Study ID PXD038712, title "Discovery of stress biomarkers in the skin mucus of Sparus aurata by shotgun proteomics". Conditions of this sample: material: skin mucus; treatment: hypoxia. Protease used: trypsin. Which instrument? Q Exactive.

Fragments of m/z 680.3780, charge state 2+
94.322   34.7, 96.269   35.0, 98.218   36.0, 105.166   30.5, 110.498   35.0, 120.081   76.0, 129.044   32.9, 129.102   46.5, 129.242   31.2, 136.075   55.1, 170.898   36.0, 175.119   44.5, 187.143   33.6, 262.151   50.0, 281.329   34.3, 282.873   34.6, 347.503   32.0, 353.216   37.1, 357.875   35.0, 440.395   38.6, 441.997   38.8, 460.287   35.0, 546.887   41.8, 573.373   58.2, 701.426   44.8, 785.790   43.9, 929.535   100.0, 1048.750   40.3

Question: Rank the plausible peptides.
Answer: LSTEDLQLVVSR
P(correct): 99%

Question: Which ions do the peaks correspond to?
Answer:
- 175.119: y1
- 262.151: y2
- 460.287: y4
- 573.373: y5
- 701.426: y6
- 929.535: y8

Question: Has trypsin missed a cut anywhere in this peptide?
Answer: None were missed.

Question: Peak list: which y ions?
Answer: y1, y2, y4, y5, y6 and y8.